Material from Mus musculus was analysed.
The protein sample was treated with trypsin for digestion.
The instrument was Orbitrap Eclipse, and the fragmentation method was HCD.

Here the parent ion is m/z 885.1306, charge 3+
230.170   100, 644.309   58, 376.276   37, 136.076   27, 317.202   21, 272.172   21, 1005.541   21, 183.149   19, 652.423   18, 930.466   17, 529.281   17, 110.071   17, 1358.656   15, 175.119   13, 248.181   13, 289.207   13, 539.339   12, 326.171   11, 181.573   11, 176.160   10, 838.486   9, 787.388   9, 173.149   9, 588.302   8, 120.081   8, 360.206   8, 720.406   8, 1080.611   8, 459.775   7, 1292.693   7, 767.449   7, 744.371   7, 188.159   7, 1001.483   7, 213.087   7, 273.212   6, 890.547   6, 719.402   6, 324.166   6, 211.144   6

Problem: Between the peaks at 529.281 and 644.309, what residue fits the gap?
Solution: Peak-to-peak difference 115.028; matches aspartate (D), residue mass 115.027.

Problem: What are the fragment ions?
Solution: y1 +K(tmt) at 376.276, y2 +Y at 539.339, y3 +L at 652.423, y4 +D at 767.449, y5 +A at 838.486, y7 +Q(deam)L at 1080.611, y9 +PD at 1292.693, y15^2+ at 1005.541, b1 +(tmt)-S at 317.202, b3 +PD at 529.281, b4 +D at 644.309, b12^2+ at 787.388, b16^2+ at 1001.483, a1 at 289.207, int. PD at 213.087, Imm-Y at 136.076, intact tag at 230.170

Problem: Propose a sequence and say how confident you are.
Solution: (tmt)-SPDDPSRYITPDQ(deam)LADLYK(tmt)
ID confidence: high

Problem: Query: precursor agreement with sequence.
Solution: We calculate m/z 885.1302, so the error is +0.4 ppm.

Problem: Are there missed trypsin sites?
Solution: The chain stayed uncut after R7, which makes 1.